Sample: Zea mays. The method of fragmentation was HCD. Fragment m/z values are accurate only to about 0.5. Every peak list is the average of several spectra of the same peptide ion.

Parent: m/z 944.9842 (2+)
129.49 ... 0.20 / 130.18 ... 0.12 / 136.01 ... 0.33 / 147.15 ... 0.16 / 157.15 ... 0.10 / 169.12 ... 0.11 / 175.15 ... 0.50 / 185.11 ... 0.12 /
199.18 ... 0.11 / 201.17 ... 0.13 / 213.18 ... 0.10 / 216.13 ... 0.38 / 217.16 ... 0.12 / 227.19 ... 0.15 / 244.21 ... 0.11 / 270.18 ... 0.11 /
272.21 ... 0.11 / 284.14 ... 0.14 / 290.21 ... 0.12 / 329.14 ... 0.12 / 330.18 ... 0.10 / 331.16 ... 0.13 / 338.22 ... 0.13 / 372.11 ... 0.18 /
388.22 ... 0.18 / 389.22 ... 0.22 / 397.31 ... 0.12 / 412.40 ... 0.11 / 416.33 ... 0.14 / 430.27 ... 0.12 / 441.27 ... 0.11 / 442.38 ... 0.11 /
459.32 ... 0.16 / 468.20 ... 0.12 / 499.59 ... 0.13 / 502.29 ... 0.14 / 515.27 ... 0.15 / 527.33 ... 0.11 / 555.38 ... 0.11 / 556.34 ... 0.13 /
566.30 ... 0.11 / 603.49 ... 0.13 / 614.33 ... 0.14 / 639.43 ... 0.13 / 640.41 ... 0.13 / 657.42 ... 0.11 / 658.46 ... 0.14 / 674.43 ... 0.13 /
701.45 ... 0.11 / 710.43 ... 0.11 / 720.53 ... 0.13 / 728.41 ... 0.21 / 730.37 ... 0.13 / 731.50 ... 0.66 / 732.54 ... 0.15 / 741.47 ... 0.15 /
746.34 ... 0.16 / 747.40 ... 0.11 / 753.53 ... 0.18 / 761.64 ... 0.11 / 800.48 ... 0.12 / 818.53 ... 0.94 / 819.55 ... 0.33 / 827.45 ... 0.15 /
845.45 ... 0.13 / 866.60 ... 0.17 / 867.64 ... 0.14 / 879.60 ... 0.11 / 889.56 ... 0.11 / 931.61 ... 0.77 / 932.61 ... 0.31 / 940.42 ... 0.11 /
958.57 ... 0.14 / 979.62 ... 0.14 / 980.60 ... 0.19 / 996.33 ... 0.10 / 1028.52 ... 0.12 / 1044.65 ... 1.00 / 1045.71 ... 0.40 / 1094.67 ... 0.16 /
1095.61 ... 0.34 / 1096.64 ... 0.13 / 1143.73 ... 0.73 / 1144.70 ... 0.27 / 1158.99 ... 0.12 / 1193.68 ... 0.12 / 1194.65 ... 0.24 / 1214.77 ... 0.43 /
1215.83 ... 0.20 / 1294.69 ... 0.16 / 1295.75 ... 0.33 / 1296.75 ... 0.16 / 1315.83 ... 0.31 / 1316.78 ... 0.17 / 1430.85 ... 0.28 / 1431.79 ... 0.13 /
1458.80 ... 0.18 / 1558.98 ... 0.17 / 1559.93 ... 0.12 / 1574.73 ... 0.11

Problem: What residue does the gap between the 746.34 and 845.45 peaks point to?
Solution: The interval measures 99.11 and matches valine (V), residue mass 99.07.

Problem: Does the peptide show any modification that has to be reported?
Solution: None.

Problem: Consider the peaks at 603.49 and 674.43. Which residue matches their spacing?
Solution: The step is 70.94; alanine (A) has residue mass 71.04 and matches it.

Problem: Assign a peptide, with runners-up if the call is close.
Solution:
#1 DSQGADTAVLLSGATIVDR - 99%

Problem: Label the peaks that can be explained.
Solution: y1-H2O at 157.15, y1 or a2 at 175.15, b2-H2O at 185.11, y2-H2O at 272.21, y2 at 290.21, b3 at 331.16, b4 at 388.22, y3 at 389.22, b5-H2O at 441.27, b5 at 459.32, y4 at 502.29, b6-H2O at 556.34, y5 at 603.49, y6-NH3 or b7-H2O at 657.42, y6 at 674.43, b8-H2O at 728.41, y7 at 731.50, y7 M+1 at 732.54, b8 at 746.34, y8-H2O at 800.48, y8 at 818.53, y8 M+1 at 819.55, b9-H2O at 827.45, b9 at 845.45, y9 at 931.61, y9 M+1 at 932.61, b10-H2O at 940.42, b10 at 958.57, y10 at 1044.65, y10 M+1 at 1045.71, y11 at 1143.73, y11 M+1 at 1144.70, y12 at 1214.77, y12 M+1 at 1215.83, y13 at 1315.83, y13 M+1 at 1316.78, y14 at 1430.85, y14 M+1 at 1431.79, y16 at 1558.98, y16 M+1 at 1559.93